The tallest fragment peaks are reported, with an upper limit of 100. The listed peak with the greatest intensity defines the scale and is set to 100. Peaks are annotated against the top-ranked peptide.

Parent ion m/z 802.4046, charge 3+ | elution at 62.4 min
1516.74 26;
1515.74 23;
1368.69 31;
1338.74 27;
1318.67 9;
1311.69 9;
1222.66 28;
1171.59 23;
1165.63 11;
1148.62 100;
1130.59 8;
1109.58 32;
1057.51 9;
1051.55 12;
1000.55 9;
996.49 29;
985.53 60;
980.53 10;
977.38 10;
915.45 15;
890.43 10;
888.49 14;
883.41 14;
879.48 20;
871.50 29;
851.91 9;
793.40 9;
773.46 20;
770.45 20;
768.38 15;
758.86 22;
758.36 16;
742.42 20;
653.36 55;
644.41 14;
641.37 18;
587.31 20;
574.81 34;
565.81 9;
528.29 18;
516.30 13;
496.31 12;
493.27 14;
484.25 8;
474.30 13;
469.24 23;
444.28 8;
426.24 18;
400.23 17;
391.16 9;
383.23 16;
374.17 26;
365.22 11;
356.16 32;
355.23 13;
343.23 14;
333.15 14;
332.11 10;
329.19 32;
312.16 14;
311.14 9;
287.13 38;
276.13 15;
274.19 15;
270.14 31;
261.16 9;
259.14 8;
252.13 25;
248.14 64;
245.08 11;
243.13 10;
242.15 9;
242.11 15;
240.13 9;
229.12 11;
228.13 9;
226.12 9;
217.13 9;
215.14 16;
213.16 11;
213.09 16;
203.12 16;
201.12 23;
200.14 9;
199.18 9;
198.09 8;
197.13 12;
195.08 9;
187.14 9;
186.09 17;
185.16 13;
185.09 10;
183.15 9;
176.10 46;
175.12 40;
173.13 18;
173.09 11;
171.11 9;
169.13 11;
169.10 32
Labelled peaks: 175.12 -> y1 +R, 329.19 -> y3 +PG, 400.23 -> y4 +A, 528.29 -> y5 +Q, 641.37 -> y6 +I, 742.42 -> y7 +T, 879.48 -> y8 +H, 980.53 -> y9 +T, 1051.55 -> y10 +A, 1148.62 -> y11 +P, 574.81 -> y11 2+, 1311.69 -> y12 +Y, 1368.69 -> y13 +G, 287.13 -> b2 +[+57.0215]-TQ, 374.17 -> b3 +S, 890.43 -> b8, 312.16 -> y3-NH3, 1130.59 -> y11-H2O, 565.81 -> y11-H2O 2+, 356.16 -> b3-H2O, 469.24 -> b4-H2O, 259.14 -> a2, 226.12 -> APG internal, 252.13 -> PAT-H2O internal, 270.14 -> PAT internal, 276.13 -> AFG internal, 333.15 -> FAN internal
Best candidate: [+57.0215]-TQSLFANAFGYPATHTIQAPGR
Confidence: 70%
Measured neutral mass: 2404.192 Da

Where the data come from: Sampled organism(s): Escherichia coli. The protease here was trypsin. The peptide ions were fragmented by HCD; the mass spectrometer was Q Exactive.